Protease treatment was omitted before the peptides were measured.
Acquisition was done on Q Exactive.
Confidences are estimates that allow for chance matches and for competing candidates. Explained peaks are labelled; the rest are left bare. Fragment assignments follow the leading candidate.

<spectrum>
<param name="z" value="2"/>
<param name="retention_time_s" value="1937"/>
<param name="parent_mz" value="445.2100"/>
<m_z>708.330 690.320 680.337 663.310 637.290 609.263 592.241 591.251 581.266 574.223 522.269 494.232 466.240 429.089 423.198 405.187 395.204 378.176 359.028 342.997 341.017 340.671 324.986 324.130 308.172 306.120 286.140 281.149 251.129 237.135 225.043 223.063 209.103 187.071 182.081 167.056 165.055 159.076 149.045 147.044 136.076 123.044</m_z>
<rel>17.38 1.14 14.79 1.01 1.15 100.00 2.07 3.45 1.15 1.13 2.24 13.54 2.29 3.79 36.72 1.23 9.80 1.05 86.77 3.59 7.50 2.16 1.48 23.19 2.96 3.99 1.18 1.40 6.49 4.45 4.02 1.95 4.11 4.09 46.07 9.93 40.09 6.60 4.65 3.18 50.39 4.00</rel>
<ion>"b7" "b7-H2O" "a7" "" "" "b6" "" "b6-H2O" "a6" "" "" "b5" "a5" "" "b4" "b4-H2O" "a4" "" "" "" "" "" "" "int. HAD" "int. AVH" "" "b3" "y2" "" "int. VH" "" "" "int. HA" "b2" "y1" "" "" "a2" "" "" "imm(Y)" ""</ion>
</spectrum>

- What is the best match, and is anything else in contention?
    DAVHADVY (99%)

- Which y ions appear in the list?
  y1 and y2.

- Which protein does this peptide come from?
  Condensin complex subunit 2 (NCAPH, Q15003), residues 170 to 177.

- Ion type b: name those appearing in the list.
  b2, b3, b4, b5, b6 and b7.